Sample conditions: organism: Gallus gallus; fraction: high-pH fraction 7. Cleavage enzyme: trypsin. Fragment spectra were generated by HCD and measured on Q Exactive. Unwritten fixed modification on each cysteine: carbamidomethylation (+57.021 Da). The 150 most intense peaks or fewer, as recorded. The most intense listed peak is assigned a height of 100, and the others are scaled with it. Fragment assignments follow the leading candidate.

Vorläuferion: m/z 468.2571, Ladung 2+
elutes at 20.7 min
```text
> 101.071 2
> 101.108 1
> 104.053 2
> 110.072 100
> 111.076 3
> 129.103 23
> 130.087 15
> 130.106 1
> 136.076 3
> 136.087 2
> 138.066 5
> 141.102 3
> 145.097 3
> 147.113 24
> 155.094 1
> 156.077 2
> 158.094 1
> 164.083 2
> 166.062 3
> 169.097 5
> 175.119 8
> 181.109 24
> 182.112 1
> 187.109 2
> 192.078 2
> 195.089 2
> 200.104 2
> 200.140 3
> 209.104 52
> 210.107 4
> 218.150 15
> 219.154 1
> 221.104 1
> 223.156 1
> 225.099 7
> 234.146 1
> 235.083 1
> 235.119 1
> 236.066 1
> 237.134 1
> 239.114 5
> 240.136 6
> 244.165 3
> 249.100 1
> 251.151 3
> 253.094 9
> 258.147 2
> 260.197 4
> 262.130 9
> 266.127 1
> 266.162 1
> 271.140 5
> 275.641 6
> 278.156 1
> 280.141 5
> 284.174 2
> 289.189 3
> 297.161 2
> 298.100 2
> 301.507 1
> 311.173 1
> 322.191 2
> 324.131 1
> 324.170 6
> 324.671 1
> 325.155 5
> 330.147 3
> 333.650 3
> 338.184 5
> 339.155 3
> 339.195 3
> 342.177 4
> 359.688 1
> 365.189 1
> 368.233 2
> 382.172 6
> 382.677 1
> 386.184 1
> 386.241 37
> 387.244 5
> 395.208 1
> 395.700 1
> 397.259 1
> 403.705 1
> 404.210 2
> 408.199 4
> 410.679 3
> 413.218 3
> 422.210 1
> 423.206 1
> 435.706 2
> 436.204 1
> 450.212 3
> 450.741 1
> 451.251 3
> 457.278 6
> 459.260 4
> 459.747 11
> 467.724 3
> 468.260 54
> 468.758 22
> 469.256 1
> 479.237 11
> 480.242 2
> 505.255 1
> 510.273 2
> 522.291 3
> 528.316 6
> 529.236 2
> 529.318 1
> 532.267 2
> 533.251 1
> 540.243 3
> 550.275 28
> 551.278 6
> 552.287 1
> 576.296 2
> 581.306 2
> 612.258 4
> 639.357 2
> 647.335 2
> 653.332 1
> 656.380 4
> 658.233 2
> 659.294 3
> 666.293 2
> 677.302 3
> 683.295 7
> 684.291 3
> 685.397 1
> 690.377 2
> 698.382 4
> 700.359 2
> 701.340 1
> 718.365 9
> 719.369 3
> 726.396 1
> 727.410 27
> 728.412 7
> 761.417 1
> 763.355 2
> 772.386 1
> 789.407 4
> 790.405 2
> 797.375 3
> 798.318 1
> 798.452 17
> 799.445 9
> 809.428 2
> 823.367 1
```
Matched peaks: 147.113 = y1, 218.150 = y2, 289.189 = y3, 386.241 = y4, 457.278 = y5, 528.316 = y6, 656.380 = y7, 727.410 = y8, 798.452 = y9, 209.104 = b2, 280.141 = b3, 408.199 = b4, 479.237 = b5, 550.275 = b6, 275.641 = b6++, 324.170 = b7++, 718.365 = b8, 359.688 = b8++, 789.407 = b9, 395.208 = b9++, 129.103 = y1-H2O, 130.087 = y1-NH3, 200.140 = y2-H2O, 368.233 = y4-H2O, 262.130 = b3-H2O, 532.267 = b6-H2O, 533.251 = b6-NH3, 700.359 = b8-H2O, 701.340 = b8-NH3, 181.109 = a2, 459.747 = precursor-NH3++, 468.260 = precursor++, 141.102 = internal AP-CO, 169.097 = internal AP, 200.104 = internal AQ, 240.136 = internal AAP, 271.140 = internal AAQ, 311.173 = internal AAPA, 342.177 = internal AAQA, 101.071 = imm(Q), 101.108 = imm(K), 110.072 = imm(H), 111.076 = imm(H) isotope, 130.106 = y1-H2O isotope, 182.112 = a2 isotope, 210.107 = b2 isotope, 219.154 = y2 isotope, 324.671 = b7++ isotope, 387.244 = y4 isotope, 468.758 = precursor++ isotope, 469.256 = precursor++ 2nd isotope, 480.242 = b5 isotope, 529.318 = y6 isotope, 551.278 = b6 isotope, 552.287 = b6 2nd isotope, 719.369 = b8 isotope, 728.412 = y8 isotope, 790.405 = b9 isotope
Likeliest peptide: HAAQAAPAAK (99%)
Modifications: none | Formula: C40H66N14O12 | Mass error: +1.3 ppm | Neutral mass: 934.500 Da | Order not shown by the fragments: none